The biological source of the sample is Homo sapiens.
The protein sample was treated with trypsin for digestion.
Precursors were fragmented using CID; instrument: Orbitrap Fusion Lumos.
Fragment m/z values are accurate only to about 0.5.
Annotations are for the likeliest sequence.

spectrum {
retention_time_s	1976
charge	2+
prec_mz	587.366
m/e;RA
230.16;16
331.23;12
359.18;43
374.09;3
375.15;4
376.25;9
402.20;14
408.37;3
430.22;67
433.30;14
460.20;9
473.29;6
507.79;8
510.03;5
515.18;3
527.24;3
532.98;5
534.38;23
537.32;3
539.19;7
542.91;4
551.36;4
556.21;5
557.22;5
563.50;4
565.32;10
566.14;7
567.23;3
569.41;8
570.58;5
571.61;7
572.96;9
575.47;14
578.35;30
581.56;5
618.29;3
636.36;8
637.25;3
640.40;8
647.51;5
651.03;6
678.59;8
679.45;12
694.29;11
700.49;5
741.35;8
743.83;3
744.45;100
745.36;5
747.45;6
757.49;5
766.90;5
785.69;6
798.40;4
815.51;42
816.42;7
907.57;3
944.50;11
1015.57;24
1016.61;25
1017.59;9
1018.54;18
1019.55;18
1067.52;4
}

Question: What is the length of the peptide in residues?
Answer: The peptide has 7 residues.

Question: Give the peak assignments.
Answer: 376.25: y1 | 433.30: y2 | 534.38: y3 | 647.51: y4 | 744.45: y5 | 815.51: y6 | 408.37: y6++ | 359.18: b1 | 430.22: b2 | 527.24: b3 | 640.40: b4 | 741.35: b5 | 798.40: b6 | 331.23: a1 | 402.20: a2 | 578.35: p-H2O++ | 745.36: y5 isotope | 816.42: y6 isotope

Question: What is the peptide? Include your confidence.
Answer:
1. [TMT6plex]-EAPLTGK[TMT6plex] [99%]

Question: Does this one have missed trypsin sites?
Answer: Zero missed sites.

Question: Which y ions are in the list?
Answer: y1, y2, y3, y4, y5 and y6.